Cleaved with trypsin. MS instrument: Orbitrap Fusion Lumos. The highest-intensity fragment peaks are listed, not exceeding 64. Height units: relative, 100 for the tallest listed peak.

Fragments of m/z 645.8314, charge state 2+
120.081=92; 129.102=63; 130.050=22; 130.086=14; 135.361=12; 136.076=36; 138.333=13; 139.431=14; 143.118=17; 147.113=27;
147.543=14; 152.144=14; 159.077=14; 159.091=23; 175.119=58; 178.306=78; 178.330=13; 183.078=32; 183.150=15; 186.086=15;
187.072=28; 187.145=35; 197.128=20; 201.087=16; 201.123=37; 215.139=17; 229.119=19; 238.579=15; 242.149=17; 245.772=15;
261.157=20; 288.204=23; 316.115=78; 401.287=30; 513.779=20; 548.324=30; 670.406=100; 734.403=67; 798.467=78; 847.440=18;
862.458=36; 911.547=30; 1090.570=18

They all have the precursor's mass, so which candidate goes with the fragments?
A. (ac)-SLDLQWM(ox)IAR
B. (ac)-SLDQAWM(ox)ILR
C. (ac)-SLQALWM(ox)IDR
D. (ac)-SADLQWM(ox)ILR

The answer is D. A count of matched b and y ions gives 2 for A, 6 for B, 2 for C and 10 for D.

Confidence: high
Assignments: {"y1": 175.119, "y2": 288.204, "y3": 401.287, "y4": 548.324, "y5": 734.403, "y6": 862.458, "y8": 1090.570, "b1": 130.050, "b2": 201.087, "b3": 316.115, "y5-CH4SO": 670.406, "y6-CH4SO": 798.467, "y7-CH4SO": 911.547, "b2-H2O": 183.078, "imm. W": 159.091}